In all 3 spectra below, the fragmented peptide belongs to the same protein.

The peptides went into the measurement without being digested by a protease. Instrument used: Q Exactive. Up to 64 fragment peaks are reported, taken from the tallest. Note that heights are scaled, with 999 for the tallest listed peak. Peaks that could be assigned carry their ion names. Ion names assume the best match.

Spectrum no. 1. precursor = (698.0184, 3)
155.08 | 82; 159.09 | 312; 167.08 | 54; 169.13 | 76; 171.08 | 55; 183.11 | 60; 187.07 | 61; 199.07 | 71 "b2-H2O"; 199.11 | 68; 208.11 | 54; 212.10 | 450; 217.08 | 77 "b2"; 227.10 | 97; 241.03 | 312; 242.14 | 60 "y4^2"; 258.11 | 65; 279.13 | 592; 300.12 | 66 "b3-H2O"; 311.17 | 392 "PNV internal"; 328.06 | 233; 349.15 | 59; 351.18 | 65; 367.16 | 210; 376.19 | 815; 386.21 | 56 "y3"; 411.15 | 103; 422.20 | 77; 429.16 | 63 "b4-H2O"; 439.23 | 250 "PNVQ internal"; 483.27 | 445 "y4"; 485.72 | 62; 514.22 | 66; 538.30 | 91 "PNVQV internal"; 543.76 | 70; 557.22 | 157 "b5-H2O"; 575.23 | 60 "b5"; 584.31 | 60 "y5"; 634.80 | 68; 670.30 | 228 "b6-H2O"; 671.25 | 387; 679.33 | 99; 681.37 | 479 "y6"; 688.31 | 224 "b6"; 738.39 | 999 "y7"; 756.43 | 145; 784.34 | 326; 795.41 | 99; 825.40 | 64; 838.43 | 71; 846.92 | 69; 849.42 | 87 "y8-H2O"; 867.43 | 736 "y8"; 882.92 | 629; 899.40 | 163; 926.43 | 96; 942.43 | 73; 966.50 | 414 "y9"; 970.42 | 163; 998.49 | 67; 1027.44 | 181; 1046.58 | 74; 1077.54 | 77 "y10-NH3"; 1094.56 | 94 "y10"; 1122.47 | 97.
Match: ESTEQLPNVQVEGPTPNRP (prob. 99%)

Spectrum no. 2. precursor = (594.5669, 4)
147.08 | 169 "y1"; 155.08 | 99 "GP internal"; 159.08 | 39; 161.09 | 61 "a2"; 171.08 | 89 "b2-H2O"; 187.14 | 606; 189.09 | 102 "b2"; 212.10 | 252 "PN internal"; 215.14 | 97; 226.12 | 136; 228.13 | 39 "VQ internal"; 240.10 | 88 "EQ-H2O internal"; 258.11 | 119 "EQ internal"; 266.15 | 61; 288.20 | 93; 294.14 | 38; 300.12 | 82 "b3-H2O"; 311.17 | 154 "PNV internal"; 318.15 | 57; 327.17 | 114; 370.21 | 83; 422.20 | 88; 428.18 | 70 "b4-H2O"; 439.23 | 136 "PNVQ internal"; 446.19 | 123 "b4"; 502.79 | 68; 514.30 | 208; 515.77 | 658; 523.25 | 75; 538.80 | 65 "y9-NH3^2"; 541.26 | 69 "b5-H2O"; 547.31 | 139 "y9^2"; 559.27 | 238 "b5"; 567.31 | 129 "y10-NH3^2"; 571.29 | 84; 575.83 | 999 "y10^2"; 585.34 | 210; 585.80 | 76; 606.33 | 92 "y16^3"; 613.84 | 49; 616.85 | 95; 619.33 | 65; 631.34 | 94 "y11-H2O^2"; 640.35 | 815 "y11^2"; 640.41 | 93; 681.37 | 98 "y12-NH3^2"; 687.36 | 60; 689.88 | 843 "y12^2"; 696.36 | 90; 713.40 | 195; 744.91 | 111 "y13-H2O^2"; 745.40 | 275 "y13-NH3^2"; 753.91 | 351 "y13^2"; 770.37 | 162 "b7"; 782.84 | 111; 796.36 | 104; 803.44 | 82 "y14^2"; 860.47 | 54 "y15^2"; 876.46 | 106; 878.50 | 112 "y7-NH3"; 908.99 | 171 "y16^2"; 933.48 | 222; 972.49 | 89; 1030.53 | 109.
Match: STEQLPNVQVEGPTPNRPRKQ (prob. 99%)

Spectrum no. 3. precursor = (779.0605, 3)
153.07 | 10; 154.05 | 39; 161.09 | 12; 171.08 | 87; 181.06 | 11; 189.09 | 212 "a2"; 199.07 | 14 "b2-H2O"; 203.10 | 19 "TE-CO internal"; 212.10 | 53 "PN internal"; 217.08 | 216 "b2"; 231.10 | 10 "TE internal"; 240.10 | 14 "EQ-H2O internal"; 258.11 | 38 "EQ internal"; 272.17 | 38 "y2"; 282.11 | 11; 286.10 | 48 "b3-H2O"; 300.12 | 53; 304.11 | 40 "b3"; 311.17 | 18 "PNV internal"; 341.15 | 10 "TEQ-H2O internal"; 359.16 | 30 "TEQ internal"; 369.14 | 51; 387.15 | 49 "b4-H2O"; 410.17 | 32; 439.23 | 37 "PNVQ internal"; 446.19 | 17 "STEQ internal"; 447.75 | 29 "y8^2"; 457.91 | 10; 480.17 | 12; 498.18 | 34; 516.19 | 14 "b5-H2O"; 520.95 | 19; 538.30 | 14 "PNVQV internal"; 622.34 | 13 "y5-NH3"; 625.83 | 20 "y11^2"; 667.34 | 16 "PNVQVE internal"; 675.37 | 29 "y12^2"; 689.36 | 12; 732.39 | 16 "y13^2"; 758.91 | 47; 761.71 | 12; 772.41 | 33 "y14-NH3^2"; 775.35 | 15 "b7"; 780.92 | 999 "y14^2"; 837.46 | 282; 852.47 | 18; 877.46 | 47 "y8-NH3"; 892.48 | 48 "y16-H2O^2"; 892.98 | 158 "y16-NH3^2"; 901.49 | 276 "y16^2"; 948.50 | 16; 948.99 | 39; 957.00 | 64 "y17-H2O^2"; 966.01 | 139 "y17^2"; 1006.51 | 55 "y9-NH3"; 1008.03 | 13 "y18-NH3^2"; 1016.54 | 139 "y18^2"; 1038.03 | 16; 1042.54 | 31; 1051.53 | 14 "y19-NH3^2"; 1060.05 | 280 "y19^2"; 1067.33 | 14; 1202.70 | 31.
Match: SESTEQLPNVQVEGPTPNRPR (prob. 98%)

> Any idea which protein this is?
Cytokine receptor common subunit beta (Csf2rb, P26955, Mus musculus).

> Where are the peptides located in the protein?
SESTEQLPNVQVEGPTPNRPR (563-583), ESTEQLPNVQVEGPTPNRP (564-582), STEQLPNVQVEGPTPNRPRKQ (565-585).

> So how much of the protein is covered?
3% (23 of 896 residues).